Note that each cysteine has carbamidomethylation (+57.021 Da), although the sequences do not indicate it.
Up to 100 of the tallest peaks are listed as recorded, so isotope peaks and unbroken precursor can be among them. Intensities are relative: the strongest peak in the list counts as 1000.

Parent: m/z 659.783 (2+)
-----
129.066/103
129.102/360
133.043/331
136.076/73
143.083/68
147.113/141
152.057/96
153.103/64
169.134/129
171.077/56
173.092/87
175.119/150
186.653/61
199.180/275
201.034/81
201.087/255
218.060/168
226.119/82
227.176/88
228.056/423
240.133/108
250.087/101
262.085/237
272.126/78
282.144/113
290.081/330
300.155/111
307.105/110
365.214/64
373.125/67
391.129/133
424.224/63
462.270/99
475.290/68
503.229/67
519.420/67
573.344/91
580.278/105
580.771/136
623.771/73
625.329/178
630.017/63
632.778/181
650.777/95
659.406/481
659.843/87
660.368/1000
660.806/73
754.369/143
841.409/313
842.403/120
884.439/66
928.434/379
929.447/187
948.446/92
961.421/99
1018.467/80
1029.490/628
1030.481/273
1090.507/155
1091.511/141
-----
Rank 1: CETSSEYSSLR
Est. probability: 99%
Other candidates: none
Modifications: only the fixed ones
Chemical formula: C52H83N15O23S
Monoisotopic mass: 1317.5507 Da
Intensity explained: 31%
Cleavages seen: 7 of 10
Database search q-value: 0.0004
Protein's organism: Homo sapiens
Stretches of unproven order: C1-E2, S8-L10
Marked peaks:
a1	133.043
imm Y	136.076
y1	175.119
a2	262.085
b2	290.081
b3-H2O	373.125
b3	391.129
y4	462.270
y5	625.329
p-H2O++	650.777
y6	754.369
y7	841.409
y8	928.434
y9	1029.490

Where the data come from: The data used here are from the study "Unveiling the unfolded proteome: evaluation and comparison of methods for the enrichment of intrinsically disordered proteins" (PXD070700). The biological material was derived from Homo sapiens. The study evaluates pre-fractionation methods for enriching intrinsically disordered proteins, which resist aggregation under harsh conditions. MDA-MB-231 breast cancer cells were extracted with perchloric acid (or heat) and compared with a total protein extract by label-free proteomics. Experimental condition: strain: MDA-MB-231; material: cells; health: breast adenocarcinoma; medium: DMEM with 10% fetal bovine serum; extract: perchloric acid extraction (5%). The digesting enzyme was trypsin. Instrument: Orbitrap Exploris 240 (fragmentation by HCD).